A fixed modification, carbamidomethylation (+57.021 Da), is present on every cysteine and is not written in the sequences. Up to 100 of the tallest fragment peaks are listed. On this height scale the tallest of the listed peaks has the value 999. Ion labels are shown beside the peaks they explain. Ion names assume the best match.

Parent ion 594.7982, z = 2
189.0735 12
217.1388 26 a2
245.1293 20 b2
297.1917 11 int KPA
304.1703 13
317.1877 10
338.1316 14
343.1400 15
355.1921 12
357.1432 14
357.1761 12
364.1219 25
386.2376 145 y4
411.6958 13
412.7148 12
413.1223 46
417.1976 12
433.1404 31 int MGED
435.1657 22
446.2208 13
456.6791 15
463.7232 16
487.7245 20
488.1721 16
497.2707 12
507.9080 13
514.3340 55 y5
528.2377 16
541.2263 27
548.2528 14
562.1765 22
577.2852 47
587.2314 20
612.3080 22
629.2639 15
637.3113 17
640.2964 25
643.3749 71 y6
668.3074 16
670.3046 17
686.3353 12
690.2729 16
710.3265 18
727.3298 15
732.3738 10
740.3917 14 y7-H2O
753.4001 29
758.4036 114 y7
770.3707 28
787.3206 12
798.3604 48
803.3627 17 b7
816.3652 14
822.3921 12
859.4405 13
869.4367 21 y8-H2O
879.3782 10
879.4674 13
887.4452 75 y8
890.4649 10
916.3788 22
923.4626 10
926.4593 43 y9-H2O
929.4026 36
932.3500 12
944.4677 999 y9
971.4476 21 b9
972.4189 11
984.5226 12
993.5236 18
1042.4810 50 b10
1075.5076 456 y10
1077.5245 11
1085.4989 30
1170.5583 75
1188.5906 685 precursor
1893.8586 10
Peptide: LMGEDEKPAAK
Certainty: almost certain, 99%
Mods: none
Backbone bonds with an ion: 9 of 10
Taxon: Mus musculus
Precursor neutral mass: 1187.582 Da

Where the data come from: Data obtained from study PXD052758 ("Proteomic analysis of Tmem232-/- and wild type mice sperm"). The sample is from Mus musculus. Sample conditions: material: sperm from caudal epididymis; time: 8 weeks old; multiplexed genotypes: Tmem232 knockout and wild type. Peptides were produced with trypsin as the protease. Instrument | timsTOF Pro. These are deconvoluted peaks, so an ion of higher charge, the precursor included, can appear at its 1+ m/z.